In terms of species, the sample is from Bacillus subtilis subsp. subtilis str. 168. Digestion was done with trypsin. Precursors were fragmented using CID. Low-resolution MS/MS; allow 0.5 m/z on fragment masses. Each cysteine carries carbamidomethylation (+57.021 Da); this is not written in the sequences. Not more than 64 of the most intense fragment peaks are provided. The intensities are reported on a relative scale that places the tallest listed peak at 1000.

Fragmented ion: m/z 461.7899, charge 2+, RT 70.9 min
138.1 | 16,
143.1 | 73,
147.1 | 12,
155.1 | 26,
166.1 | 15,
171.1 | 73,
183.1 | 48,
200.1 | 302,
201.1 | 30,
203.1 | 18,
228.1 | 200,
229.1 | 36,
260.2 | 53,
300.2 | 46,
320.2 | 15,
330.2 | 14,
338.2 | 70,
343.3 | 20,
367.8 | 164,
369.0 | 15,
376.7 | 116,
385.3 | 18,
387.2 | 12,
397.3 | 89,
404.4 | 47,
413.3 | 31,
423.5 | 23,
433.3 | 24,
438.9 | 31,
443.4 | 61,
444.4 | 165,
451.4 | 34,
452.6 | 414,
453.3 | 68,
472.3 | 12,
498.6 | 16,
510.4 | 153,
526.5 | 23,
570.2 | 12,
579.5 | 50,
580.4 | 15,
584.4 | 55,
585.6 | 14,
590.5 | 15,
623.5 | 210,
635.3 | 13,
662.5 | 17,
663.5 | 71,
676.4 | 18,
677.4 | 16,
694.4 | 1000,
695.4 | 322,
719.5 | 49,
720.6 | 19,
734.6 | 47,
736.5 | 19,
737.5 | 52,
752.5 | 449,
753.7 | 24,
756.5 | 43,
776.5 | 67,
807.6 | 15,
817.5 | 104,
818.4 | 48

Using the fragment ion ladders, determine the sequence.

The neutral mass of the precursor (m/z 461.7899, 2+) is 921.565 Da.

y series | from C-terminus | start H2O + H+ (19.018):
y2 260.2: +241.2 = a gap that may be K/Q + L/I (this step gives no order)
y3 397.3: +137.1 = H
y4 510.4: +113.1 = L/I
y5 623.5: +113.1 = L/I
y6 752.5: +129.0 = E
Taking the last y ion from MH+ leaves 170.1 = a gap that may be A + V, or G + L/I (this step gives no order)

b ladder from the N-terminus, baseline proton = 1.007:
b2 171.1: +170.1 = a gap that may be A + V, or G + L/I (this step gives no order)
b3 300.2: +129.1 = E
b4 413.3: +113.1 = L/I
b6 663.5: +250.2 = a gap that may be H + L/I, or S + Y (this step gives no order)
b7 776.5: +113.0 = L/I
From the last b ion to the whole peptide (MH+ - H2O): 128.1 = K/Q

Combined: <170.1>ELLHL(K/Q). These steps give only the mass of each gap. L stands for leucine or isoleucine, which have the same mass.

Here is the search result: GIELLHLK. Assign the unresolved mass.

170.1 Da is GI, whose residues add up to 170.106.
Its calculated mass is 921.565 Da, and the precursor gives 921.565.

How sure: very strong
Marked peaks: 260.2 is y2, 397.3 is y3, 510.4 is y4, 623.5 is y5, 752.5 is y6, 376.7 is y6^2+, 433.3 is y7^2+, 171.1 is b2, 300.2 is b3, 413.3 is b4, 663.5 is b6, 776.5 is b7, 367.8 is y6-18^2+, 143.1 is a2, 452.6 is precursor-18^2+, 753.7 is y6 M+1